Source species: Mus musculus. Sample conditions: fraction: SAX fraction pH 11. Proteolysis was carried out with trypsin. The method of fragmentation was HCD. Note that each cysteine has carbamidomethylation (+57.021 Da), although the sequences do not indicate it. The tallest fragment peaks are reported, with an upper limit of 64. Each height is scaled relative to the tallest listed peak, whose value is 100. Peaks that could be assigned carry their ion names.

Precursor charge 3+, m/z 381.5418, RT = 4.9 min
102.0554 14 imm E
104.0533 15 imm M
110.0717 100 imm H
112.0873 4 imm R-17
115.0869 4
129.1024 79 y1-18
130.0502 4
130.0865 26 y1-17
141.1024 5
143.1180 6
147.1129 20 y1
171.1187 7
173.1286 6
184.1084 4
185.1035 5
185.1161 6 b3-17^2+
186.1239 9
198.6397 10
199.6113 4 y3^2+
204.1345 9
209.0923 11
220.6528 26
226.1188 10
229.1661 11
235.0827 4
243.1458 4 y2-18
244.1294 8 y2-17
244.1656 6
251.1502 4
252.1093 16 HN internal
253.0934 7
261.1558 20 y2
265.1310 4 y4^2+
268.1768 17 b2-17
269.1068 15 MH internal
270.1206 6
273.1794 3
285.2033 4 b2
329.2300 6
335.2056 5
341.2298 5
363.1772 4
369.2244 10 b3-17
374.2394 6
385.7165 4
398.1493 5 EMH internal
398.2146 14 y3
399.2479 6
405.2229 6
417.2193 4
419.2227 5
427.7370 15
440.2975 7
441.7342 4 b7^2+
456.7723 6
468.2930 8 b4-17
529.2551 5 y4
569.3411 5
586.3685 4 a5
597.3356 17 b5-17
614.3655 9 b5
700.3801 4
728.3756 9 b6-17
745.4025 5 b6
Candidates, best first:
  KRTVEMHNK, 0.99
Chemical formula: C47H83N17O14S
Theoretical neutral mass: 1141.6026 Da
Error: +0.8 ppm
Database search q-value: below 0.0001
Source protein: Hexokinase-1 (Hk1, P17710)
Residues: 606-614
Order not shown by the fragments: K1-R2, T3-E5